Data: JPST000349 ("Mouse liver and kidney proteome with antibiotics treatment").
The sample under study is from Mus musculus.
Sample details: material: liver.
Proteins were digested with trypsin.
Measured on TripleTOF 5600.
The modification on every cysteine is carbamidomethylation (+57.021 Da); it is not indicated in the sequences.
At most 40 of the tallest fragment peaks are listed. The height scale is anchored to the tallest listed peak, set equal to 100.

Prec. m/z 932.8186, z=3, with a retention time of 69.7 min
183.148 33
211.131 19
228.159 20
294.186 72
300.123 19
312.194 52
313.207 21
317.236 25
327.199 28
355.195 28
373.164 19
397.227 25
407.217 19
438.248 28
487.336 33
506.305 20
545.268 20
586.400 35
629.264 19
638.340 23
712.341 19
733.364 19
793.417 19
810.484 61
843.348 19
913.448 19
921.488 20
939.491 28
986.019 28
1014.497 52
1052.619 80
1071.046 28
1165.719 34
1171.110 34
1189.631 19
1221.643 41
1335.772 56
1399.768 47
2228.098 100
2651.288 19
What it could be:
- GSPITLSIGDGANDVSM[Oxidation]ILESHVGIGIK | probable, 90%
Modifications: oxidation on M17; Precursor mass error: -1.3 ppm; Share of listed intensity explained: 52%; Backbone bonds with an ion: 9 of 27; Protein: Phospholipid-transporting ATPase 11C (Atp11c, Q9QZW0)
Explained peaks: y(22) = 2228.098; y(10) = 1052.619; y(8) = 810.484; y(13)-CH4SO = 1335.772; y(20)^2+ = 1014.497; int PIT = 312.194; y(13) = 1399.768; y(24)^2+ = 1221.643; y(6) = 586.400; y(23)^2+ = 1171.110; b(4) = 355.195; y(21)^2+ = 1071.046; y(8)-NH3^2+ = 397.227; b(7)-H2O = 638.340; y(24)-CH4SO^2+ = 1189.631